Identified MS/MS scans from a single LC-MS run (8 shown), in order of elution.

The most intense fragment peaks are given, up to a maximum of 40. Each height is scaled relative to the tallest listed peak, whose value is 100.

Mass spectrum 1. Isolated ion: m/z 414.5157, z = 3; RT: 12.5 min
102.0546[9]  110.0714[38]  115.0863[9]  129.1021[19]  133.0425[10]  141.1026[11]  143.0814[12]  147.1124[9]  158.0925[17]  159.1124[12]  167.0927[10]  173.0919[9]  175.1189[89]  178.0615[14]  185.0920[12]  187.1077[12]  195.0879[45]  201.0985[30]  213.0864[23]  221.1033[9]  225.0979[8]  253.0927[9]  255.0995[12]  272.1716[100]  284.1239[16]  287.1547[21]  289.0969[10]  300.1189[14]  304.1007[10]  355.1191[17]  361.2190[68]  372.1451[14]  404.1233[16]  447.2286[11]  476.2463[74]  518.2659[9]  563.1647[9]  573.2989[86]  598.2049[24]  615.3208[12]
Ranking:
#1 GHC(+57.02)QDAPDSVR	almost certain, 99%
Modified residues: carbamidomethylation on C3
Theoretical neutral mass: 1240.5255 Da
Precursor mass error: -0.2 ppm
Intensity explained: 67%
Assigned peaks: 110.0714 immonium H, 133.0425 immonium C(cam), 158.0925 y1-NH3+, 159.1124 internal SV-CO, 167.0927 a2+, 175.1189 y1+, 178.0615 b3++, 185.0920 internal PD-CO, 187.1077 internal SV, 195.0879 b2+, 213.0864 internal PD, 284.1239 internal DAP, 287.1547 y5++, 289.0969 internal C(+57.02)Q, 300.1189 internal PDS, 355.1191 b3+, 361.2190 y3+, 404.1233 internal C(+57.02)QD, 476.2463 y4+, 573.2989 y5+, 598.2049 b5+

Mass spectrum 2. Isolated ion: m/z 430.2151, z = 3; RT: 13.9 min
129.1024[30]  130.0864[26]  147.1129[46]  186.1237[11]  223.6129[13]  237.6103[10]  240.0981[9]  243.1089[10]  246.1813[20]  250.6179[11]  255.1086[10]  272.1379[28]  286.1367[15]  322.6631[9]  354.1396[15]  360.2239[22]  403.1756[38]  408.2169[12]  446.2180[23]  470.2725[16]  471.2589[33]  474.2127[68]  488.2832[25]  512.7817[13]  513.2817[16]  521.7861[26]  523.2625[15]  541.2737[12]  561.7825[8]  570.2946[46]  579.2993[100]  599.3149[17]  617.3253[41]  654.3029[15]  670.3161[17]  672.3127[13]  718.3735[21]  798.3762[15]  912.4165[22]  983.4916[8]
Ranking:
#1 MDRAPTEQNVK	almost certain, 99%
Modified residues: none
Theoretical neutral mass: 1287.6241 Da
Precursor mass error: -0.5 ppm
Intensity explained: 81%
Assigned peaks: 129.1024 y1-H2O+, 130.0864 y1-NH3+, 147.1129 y1+, 237.6103 b4++, 243.1089 internal QN, 246.1813 y2+, 272.1379 internal DR, 286.1367 b5++, 360.2239 y3+, 403.1756 b3+, 408.2169 y7++, 446.2180 a4+, 470.2725 y4-H2O+, 471.2589 y4-NH3+, 474.2127 b4+, 488.2832 y4+, 512.7817 y9-H2O++, 513.2817 y9-H2O++ isotope, 521.7861 y9++, 570.2946 y10-H2O++, 579.2993 y10++, 599.3149 y5-H2O+, 617.3253 y5+, 654.3029 b6-H2O+, 672.3127 b6+, 718.3735 y6+

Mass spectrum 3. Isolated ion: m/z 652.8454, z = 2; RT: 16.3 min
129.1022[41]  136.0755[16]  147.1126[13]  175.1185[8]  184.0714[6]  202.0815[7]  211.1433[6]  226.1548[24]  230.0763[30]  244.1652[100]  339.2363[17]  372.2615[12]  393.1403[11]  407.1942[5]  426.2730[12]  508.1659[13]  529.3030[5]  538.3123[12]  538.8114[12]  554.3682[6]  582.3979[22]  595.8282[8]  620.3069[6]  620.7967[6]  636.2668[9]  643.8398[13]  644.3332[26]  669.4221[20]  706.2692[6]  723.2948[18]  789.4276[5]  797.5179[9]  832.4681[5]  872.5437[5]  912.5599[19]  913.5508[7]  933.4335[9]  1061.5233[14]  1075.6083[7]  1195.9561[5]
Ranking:
#1 NDYDKSPIKPK	almost certain, 99%
Modified residues: none
Theoretical neutral mass: 1303.6772 Da
Precursor mass error: -0.7 ppm
Intensity explained: 90%
Assigned peaks: 129.1022 y1-H2O+, 136.0755 immonium Y, 147.1126 y1+, 202.0815 a2+, 211.1433 internal PI, 226.1548 y2-H2O+, 230.0763 b2+, 244.1652 y2+, 339.2363 internal PIK, 372.2615 y3+, 393.1403 b3+, 407.1942 internal YDK, 426.2730 internal KSPI, 508.1659 b4+, 529.3030 y9-H2O++, 538.3123 y9++, 538.8114 y9++ isotope, 582.3979 y5+, 595.8282 y10++, 636.2668 b5+, 643.8398 p-H2O++, 644.3332 p-NH3++, 669.4221 y6+, 706.2692 b6-NH3+, 723.2948 b6+, 797.5179 y7+, 912.5599 y8+, 933.4335 b8+, 1061.5233 b9+, 1075.6083 y9+

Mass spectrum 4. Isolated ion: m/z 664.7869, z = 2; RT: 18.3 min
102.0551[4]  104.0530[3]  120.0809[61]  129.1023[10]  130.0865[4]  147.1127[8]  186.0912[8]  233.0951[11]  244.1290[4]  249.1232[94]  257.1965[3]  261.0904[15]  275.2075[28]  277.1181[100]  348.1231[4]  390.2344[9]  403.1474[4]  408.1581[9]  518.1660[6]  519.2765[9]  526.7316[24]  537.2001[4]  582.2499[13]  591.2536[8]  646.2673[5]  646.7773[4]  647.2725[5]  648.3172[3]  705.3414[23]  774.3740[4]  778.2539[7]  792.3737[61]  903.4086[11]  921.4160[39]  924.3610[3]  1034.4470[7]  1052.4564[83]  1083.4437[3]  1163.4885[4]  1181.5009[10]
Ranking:
#1 FEMESGEEDKK	almost certain, 99%
Modified residues: none
Theoretical neutral mass: 1327.5602 Da
Precursor mass error: -0.7 ppm
Intensity explained: 94%
Assigned peaks: 102.0551 immonium E, 104.0530 immonium M, 120.0809 immonium F, 129.1023 y1-H2O+, 130.0865 y1-NH3+, 147.1127 y1+, 233.0951 internal EM-CO, 244.1290 internal DK, 249.1232 a2+, 257.1965 y2-H2O+, 261.0904 internal EM, 275.2075 y2+, 277.1181 b2+, 348.1231 internal MES, 390.2344 y3+, 403.1474 internal ESGE, 408.1581 b3+, 519.2765 y4+, 526.7316 y9++, 537.2001 b4+, 582.2499 y10-H2O++, 591.2536 y10++, 648.3172 y5+, 705.3414 y6+, 792.3737 y7+, 903.4086 y8-H2O+, 921.4160 y8+, 1034.4470 y9-H2O+, 1052.4564 y9+, 1163.4885 y10-H2O+, 1181.5009 y10+

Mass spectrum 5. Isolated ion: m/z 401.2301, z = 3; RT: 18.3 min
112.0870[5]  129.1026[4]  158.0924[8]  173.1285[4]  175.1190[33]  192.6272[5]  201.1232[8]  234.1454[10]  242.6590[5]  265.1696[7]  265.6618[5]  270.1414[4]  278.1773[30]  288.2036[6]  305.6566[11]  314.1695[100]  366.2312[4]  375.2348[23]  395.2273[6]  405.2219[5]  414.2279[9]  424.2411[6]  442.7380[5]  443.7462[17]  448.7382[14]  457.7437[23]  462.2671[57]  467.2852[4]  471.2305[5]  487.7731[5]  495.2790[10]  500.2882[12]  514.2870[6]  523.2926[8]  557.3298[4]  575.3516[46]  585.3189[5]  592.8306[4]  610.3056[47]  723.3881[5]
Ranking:
#1 ARRGADLSSLR	almost certain, 99%
Modified residues: none
Theoretical neutral mass: 1200.6687 Da
Precursor mass error: -0.2 ppm
Intensity explained: 77%
Assigned peaks: 112.0870 immonium R-NH3, 158.0924 y1-NH3+, 173.1285 internal LS-CO, 175.1190 y1+, 192.6272 b3++, 201.1232 internal LS, 288.2036 y2+, 305.6566 b6-NH3++, 314.1695 b6++, 375.2348 y3+, 395.2273 p-H2O+++, 405.2219 b8-H2O++, 414.2279 b8++, 424.2411 b4-NH3+, 448.7382 b9-H2O++, 457.7437 b9++, 462.2671 y4+, 487.7731 y9++, 495.2790 b5-NH3+, 514.2870 b10++, 575.3516 y5+, 610.3056 b6-NH3+, 723.3881 b7-NH3+

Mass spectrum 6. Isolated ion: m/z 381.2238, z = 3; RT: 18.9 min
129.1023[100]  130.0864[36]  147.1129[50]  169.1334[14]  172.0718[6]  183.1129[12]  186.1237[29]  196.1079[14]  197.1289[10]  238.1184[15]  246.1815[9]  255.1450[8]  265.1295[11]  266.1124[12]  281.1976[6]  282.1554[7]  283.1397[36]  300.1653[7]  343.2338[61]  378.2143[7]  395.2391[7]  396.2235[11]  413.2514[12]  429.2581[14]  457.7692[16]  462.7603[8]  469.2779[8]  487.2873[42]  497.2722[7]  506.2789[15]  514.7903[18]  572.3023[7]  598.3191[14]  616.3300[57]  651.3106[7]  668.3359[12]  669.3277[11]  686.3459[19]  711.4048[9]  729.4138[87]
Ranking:
#1 INGKLEGSPVK	almost certain, 99%
Modified residues: none
Theoretical neutral mass: 1140.6503 Da
Precursor mass error: -0.6 ppm
Intensity explained: 76%
Assigned peaks: 129.1023 y1-H2O+, 130.0864 y1-NH3+, 147.1129 y1+, 169.1334 internal PV-CO, 172.0718 internal NG, 186.1237 internal GK, 197.1289 internal PV, 246.1815 y2+, 300.1653 internal NGK, 343.2338 y3+, 395.2391 b4-H2O+, 396.2235 b4-NH3+, 413.2514 b4+, 429.2581 y8++, 457.7692 y9++, 469.2779 y5-H2O+, 487.2873 y5+, 506.2789 y10-NH3++, 514.7903 y10++, 598.3191 y6-H2O+, 616.3300 y6+, 711.4048 y7-H2O+, 729.4138 y7+

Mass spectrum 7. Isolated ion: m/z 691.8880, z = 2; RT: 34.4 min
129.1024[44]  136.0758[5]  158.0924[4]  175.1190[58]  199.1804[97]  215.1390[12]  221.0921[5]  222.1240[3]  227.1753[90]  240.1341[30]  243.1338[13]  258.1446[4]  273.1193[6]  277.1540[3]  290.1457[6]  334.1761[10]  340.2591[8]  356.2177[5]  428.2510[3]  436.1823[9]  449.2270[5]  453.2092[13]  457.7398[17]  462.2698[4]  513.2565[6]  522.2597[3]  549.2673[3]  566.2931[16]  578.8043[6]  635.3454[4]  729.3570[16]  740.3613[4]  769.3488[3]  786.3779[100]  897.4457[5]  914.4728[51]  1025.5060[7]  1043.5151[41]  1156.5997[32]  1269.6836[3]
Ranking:
#1 LLLEKGYLYDR	almost certain, 99%
Modified residues: none
Theoretical neutral mass: 1381.7606 Da
Precursor mass error: +0.6 ppm
Intensity explained: 93%
Assigned peaks: 136.0758 immonium Y, 158.0924 y1-NH3+, 175.1190 y1+, 199.1804 a2+, 215.1390 internal LE-CO, 221.0921 internal GY, 227.1753 b2+, 240.1341 internal EK-H2O, 243.1338 internal LE, 258.1446 internal EK, 273.1193 y2-NH3+, 277.1540 internal YL, 290.1457 y2+, 334.1761 internal GYL, 340.2591 b3+, 356.2177 internal LLE, 428.2510 internal LEKG, 436.1823 y3-NH3+, 449.2270 y7-NH3++, 453.2092 y3+, 457.7398 y7++, 462.2698 internal KGYL, 513.2565 y8-H2O++, 522.2597 y8++, 549.2673 y4-NH3+, 566.2931 y4+, 578.8043 y9++, 635.3454 y10++, 729.3570 y5+, 769.3488 y6-NH3+, 786.3779 y6+, 897.4457 y7-NH3+, 914.4728 y7+, 1025.5060 y8-H2O+, 1043.5151 y8+, 1156.5997 y9+, 1269.6836 y10+

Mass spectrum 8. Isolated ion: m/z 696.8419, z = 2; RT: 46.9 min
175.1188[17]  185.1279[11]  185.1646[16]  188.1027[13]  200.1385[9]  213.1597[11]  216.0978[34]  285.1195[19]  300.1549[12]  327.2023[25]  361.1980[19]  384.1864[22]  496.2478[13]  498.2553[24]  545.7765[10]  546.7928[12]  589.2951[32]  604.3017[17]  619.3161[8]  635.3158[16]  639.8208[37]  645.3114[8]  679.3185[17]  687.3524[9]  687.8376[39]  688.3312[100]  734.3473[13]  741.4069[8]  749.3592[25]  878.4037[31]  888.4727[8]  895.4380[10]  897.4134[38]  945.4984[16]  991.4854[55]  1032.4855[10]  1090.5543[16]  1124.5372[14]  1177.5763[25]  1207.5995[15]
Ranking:
#1 NTSVLENHHWR	almost certain, 99%
Modified residues: none
Theoretical neutral mass: 1391.6694 Da
Precursor mass error: -0.1 ppm
Intensity explained: 70%
Assigned peaks: 175.1188 y1+, 185.1646 internal VL-CO, 188.1027 a2+, 213.1597 internal VL, 216.0978 b2+, 285.1195 b3-H2O+, 361.1980 y2+, 384.1864 b4-H2O+, 496.2478 y7++, 498.2553 y3+, 545.7765 y8++, 589.2951 y9++, 635.3158 y4+, 639.8208 y10++, 687.8376 p-H2O++, 688.3312 p-NH3++, 749.3592 y5+, 878.4037 y6+, 991.4854 y7+, 1032.4855 b9+, 1090.5543 y8+, 1177.5763 y9+

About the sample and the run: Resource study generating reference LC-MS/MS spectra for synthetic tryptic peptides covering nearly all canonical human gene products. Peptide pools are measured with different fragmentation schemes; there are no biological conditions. Sample details: run type: standard. Fragmentation method: HCD. The peptides are synthetic standards.